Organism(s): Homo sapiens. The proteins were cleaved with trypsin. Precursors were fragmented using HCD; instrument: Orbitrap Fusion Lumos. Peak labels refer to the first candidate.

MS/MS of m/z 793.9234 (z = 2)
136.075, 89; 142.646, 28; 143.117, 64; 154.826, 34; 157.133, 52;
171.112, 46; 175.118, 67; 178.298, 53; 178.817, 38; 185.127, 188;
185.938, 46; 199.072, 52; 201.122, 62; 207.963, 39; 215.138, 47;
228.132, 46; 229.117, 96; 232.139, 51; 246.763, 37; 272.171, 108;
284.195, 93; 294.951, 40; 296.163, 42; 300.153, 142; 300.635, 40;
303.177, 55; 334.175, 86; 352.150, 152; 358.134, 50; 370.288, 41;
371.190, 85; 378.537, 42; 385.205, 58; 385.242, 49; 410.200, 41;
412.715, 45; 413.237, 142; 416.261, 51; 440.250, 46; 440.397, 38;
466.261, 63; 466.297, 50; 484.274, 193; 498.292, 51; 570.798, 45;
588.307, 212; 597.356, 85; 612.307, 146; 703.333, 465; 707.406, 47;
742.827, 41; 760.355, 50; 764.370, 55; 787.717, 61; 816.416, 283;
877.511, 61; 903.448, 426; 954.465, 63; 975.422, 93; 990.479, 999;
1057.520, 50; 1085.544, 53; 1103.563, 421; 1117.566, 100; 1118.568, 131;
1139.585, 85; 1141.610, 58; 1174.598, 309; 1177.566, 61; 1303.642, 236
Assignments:
m/z 175.118: y1 +R
m/z 232.139: y2 +G
m/z 303.177: y3 +A
m/z 416.261: y4 +L
m/z 588.307: y6 +GD
m/z 703.333: y7 +D
m/z 816.416: y8 +L
m/z 903.448: y9 +S
m/z 990.479: y10 +S
m/z 1103.563: y11 +L
m/z 1174.598: y12 +A
m/z 1303.642: y13 +E
m/z 185.127: b2 +LA
m/z 284.195: b3 +V
m/z 413.237: b4 +E
m/z 484.274: b5 +A
m/z 597.356: b6 +L
m/z 1085.544: y11-H2O
m/z 466.261: b5-H2O
m/z 157.133: a2
m/z 385.242: a4
m/z 143.117: int. AV-CO
m/z 171.112: int. AV
m/z 201.122: int. LS
m/z 229.117: int. VE
m/z 300.153: int. AVE
m/z 371.190: int. AVEA
Best match: LAVEALSSLDGDLAGR (confidence 99%)
Modified residues: none
Elemental formula: C67H115N19O25
Theoretical neutral mass: 1585.8312 Da
Explained intensity: 66%
Cleavages seen: 13 of 15
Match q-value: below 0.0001
Source protein: Creatine kinase B-type (CKB, P12277)